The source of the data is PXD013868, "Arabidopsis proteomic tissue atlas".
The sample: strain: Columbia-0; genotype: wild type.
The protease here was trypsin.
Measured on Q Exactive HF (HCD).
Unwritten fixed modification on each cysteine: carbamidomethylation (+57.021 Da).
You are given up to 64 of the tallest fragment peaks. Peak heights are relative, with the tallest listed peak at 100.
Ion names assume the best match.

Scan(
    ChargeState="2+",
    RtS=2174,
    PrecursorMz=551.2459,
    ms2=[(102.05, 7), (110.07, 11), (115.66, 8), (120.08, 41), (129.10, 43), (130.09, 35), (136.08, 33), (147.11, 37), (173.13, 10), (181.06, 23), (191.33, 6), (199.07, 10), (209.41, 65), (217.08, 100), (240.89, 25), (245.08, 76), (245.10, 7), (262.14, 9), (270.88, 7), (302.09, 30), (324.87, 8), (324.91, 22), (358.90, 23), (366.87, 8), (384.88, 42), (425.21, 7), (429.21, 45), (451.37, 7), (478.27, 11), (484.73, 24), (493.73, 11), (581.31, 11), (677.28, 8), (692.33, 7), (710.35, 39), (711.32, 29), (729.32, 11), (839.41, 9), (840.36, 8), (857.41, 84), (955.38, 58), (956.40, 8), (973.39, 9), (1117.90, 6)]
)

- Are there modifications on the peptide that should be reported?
  No, none.

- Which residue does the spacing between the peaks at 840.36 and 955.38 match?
  Gap: 115.02 | Match: aspartate (D) | Residue mass: 115.03

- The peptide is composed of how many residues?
  Length: 8 residues.

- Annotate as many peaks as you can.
  147.11 -> y1; 262.14 -> y2; 425.21 -> y3; 581.31 -> y4; 710.35 -> y5; 857.41 -> y6; 429.21 -> y6++; 493.73 -> y7++; 245.08 -> b2; 677.28 -> b5; 840.36 -> b6; 955.38 -> b7; 129.10 -> y1-H2O; 130.09 -> y1-NH3; 692.33 -> y5-H2O; 839.41 -> y6-H2O; 484.73 -> y7-H2O++; 217.08 -> a2; 102.05 -> immonium E; 120.08 -> immonium F; 136.08 -> immonium Y

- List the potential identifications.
  DEFERYDK 99%

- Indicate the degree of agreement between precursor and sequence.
  theoretical_mz=551.2460; error=-0.2 ppm.

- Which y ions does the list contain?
  y1, y2, y3, y4, y5, y6 and y7.

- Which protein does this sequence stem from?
  Phosphomannomutase (PMM, O80840), residues 143 to 150 (other genes whose proteins hold it: 1).